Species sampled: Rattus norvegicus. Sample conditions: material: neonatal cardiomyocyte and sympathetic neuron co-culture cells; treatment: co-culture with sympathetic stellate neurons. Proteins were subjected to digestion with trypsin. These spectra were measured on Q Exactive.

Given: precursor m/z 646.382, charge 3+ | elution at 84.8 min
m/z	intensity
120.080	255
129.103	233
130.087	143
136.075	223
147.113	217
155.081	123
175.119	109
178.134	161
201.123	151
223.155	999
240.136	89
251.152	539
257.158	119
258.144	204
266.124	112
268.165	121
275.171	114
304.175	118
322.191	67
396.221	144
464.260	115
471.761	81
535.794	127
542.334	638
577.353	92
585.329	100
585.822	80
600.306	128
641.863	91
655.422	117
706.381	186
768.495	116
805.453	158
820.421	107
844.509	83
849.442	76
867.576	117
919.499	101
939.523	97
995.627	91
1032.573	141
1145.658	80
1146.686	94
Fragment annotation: 147.113: y1; 275.171: y2; 542.334: y5; 655.422: y6; 768.495: y7; 867.576: y8; 995.627: y9; 251.152: b2; 322.191: b3; 464.260: b5; 577.353: b6; 706.381: b7; 805.453: b8; 471.761: b9^2+; 535.794: b10^2+; 585.329: b11^2+; 641.863: b12^2+; 129.103: y1-18; 130.087: y1-17; 258.144: y2-17; 304.175: b3-18; 223.155: a2; 155.081: internal PG; 266.124: internal HQ; 268.165: internal LPG
Putative peptide: HIAAALEVHQVLLPGLQK
Confidence in the match: 99%
Modified residues: none
Chemical formula: C89H149N25O23
Theoretical neutral mass: 1936.1258 Da
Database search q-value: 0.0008
Source protein: Fumarate hydratase, mitochondrial (Fh, P14408)
Species: Rattus norvegicus
Measured neutral mass: 1936.124 Da
Order not shown by the fragments: H1-I2, P14-L16